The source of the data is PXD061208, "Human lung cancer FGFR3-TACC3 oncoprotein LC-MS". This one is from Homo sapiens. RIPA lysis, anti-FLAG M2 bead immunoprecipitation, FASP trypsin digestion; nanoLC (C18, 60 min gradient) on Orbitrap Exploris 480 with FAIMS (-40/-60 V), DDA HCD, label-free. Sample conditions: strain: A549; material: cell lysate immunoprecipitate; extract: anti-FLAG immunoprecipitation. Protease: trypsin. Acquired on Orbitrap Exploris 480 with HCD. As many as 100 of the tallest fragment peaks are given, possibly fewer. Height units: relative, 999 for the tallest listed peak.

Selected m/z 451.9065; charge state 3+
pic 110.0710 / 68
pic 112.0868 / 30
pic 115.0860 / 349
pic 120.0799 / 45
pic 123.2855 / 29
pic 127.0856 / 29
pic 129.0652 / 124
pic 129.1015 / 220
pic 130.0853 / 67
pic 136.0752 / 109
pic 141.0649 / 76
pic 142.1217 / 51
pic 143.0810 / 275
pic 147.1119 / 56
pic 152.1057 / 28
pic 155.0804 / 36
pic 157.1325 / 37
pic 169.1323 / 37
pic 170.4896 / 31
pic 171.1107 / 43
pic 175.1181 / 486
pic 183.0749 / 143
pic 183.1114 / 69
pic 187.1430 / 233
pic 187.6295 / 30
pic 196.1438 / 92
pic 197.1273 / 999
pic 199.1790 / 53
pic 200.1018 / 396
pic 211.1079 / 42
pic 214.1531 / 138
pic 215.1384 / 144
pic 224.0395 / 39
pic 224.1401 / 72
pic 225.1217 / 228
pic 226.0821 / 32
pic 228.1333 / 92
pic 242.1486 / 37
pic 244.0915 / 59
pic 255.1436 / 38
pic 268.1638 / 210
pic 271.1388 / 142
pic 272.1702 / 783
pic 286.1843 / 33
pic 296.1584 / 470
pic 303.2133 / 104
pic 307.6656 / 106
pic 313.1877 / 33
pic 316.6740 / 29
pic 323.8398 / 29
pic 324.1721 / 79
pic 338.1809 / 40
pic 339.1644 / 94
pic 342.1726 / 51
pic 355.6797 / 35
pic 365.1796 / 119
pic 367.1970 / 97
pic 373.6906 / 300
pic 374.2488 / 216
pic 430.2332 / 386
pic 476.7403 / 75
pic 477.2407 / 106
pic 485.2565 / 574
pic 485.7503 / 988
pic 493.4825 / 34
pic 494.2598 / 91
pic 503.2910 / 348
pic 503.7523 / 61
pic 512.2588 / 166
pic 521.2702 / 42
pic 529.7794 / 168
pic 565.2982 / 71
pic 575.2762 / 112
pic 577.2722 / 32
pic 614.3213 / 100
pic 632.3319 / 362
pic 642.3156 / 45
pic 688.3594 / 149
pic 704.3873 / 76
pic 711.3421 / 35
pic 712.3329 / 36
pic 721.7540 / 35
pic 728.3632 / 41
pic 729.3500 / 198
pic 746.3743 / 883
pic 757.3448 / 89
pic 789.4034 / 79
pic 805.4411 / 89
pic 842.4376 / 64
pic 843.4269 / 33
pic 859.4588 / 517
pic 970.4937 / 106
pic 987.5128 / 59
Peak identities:
- 175.1181: y1
- 303.2133: y2
- 374.2488: y3
- 187.6295: y3++
- 503.2910: y4
- 632.3319: y5
- 746.3743: y6
- 373.6906: y6++
- 859.4588: y7
- 430.2332: y7++
- 987.5128: y8
- 494.2598: y8++
- 529.7794: y9++
- 565.2982: y10++
- 225.1217: b2
- 296.1584: b3
- 367.1970: b4
- 286.1843: y2-NH3
- 614.3213: y5-H2O
- 307.6656: y5-H2O++
- 728.3632: y6-H2O
- 729.3500: y6-NH3
- 365.1796: y6-NH3++
- 842.4376: y7-NH3
- 970.4937: y8-NH3
- 485.2565: y8-H2O++
- 485.7503: y8-NH3++
- 521.2702: y9-NH3++
- 477.2407: b5-H2O
- 197.1273: a2
- 268.1638: a3
- 115.0860: internal AA-CO
- 143.0810: internal AA
- 200.1018: internal AQ
- 214.1531: internal QL-CO
- 226.0821: internal NE-H2O
- 228.1333: internal LN
- 242.1486: internal QL
- 244.0915: internal NE
- 271.1388: internal AAQ
- 313.1877: internal AQL
- 112.0868: immonium R-NH3
Candidate sequences:
- (-18.01)-ELAAQLNEEAKR (prob. 75%)